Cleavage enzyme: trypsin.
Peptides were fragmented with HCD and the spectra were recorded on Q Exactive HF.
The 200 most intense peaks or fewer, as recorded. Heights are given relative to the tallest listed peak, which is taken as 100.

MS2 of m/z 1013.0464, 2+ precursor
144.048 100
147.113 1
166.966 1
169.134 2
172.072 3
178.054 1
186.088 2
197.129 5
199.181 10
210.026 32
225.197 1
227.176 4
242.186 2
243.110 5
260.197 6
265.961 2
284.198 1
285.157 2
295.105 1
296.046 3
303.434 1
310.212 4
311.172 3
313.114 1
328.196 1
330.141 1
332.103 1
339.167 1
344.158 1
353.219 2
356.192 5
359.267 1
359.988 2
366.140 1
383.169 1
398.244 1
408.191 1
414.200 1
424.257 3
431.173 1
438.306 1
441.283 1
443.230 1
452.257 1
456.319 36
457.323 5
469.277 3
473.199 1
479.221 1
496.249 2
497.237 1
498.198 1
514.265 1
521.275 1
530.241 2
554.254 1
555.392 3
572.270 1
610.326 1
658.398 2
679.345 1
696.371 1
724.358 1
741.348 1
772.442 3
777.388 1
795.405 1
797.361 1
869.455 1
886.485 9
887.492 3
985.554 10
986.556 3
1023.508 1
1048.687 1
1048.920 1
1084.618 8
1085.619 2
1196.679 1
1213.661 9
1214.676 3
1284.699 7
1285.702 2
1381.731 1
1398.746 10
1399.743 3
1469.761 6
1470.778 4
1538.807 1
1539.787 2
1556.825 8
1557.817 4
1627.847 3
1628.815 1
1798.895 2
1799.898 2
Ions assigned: 147.113 = y1, 260.197 = y2, 359.267 = y3, 456.319 = y4, 555.392 = y5, 658.398 = y6, 772.442 = y7, 886.485 = y8, 985.554 = y9, 1084.618 = y10, 1213.661 = y11, 1284.699 = y12, 1398.746 = y13, 1469.761 = y14, 1556.825 = y15, 1627.847 = y16, 1798.895 = y18, 227.176 = b2, 284.198 = b3, 398.244 = b4, 469.277 = b5, 242.186 = y2-H2O, 438.306 = y4-H2O, 869.455 = y8-NH3, 1381.731 = y13-NH3, 1538.807 = y15-H2O, 1539.787 = y15-NH3, 452.257 = b5-NH3, 610.326 = b7-NH3, 724.358 = b8-NH3, 795.405 = b9-NH3, 1023.508 = b11-NH3, 199.181 = a2, 441.283 = a5, 169.134 = VP-CO internal, 172.072 = GN internal, 186.088 = NA internal, 197.129 = VP internal, 243.110 = GNA internal, 285.157 = IGN internal, 310.212 = PVL internal, 330.141 = GNAS internal, 332.103 = NNC internal, 344.158 = NASA internal, 356.192 = IGNA internal, 414.200 = NAEV internal, 431.173 = VNNC internal, 457.323 = y4 13C, 887.492 = y8 13C, 986.556 = y9 13C, 1085.619 = y10 13C, 1285.702 = y12 13C, 1399.743 = y13 13C, 1557.817 = y15 13C, 1799.898 = y18 13C
ID: LIGNASANAEVVNNCVPVLK
Confidence: high
Runners-up: nothing close
Modifications: none
Formula: C87H149N25O28S
Error: +2.9 ppm
Bond coverage: 18 of 19
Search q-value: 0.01
Order taken from the database: none